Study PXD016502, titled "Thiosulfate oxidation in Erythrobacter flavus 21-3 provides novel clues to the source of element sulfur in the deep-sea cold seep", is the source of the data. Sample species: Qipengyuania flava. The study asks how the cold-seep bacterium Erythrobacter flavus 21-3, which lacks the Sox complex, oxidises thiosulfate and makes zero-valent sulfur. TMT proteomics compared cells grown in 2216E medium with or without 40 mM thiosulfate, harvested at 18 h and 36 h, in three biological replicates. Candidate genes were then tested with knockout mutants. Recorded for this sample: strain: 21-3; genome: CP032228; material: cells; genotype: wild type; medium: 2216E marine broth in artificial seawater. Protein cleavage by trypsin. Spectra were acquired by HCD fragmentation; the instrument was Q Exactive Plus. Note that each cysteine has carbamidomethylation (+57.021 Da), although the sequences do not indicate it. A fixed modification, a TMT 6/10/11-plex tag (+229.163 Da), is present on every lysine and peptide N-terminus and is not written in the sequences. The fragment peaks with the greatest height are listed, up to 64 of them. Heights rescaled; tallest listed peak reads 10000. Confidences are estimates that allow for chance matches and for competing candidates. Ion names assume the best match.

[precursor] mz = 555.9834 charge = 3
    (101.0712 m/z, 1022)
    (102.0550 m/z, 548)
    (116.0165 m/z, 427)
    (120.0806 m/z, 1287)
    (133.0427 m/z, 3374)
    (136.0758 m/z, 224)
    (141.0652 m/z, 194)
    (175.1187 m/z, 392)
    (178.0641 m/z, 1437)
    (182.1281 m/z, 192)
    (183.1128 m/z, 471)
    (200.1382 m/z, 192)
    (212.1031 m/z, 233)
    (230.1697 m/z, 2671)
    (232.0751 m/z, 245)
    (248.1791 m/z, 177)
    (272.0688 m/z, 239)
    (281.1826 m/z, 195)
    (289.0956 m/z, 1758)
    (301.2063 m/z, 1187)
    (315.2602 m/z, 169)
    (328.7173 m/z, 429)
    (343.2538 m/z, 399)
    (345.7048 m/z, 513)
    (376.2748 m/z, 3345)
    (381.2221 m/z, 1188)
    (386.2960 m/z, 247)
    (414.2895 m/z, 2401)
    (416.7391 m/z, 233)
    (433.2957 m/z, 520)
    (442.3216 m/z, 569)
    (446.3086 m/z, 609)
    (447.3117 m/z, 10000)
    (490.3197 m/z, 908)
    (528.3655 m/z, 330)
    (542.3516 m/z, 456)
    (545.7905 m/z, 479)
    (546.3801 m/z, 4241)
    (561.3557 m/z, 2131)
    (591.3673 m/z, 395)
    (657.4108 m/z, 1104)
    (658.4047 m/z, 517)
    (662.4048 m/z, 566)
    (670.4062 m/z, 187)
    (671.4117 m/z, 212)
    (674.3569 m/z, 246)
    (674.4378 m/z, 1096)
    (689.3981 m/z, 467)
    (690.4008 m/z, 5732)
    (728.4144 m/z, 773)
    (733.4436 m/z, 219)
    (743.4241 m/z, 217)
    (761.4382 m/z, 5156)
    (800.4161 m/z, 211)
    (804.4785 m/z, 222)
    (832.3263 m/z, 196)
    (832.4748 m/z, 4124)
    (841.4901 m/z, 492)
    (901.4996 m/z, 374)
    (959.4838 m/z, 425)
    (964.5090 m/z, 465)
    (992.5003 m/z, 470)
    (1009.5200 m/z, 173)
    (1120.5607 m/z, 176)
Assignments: 101.0712 -> imm(Q) | 102.0550 -> imm(E) | 120.0806 -> imm(F) | 133.0427 -> imm(C(cam)) | 230.1697 -> whole tag | 232.0751 -> internal-AC | 289.0956 -> internal-CQ | 301.2063 -> b1 | 376.2748 -> y1 | 386.2960 -> a2 | 414.2895 -> b2 | 447.3117 -> y2 | 528.3655 -> y3-H2O | 546.3801 -> y3 | 561.3557 -> b3 | 657.4108 -> y4-NH3 | 662.4048 -> a4 | 674.4378 -> y4 | 690.4008 -> b4 | 733.4436 -> a5 | 743.4241 -> b5-H2O | 761.4382 -> b5 | 804.4785 -> a6 | 832.4748 -> b6 | 964.5090 -> a7 | 992.5003 -> b7 | 1120.5607 -> b8
Top candidate: AIFEAACQVAK
Confidence: very high
Mods: only the fixed ones; Elemental formula: C69[13C]8H126N16[15N]2O20S; Theoretical neutral mass: 1664.9326 Da; Precursor mass error: -2.5 ppm; Intensity explained: 78%; Backbone bonds with an ion: 10 of 10; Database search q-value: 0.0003; Precursor neutral mass: 1664.928 Da; Stretches of unproven order: none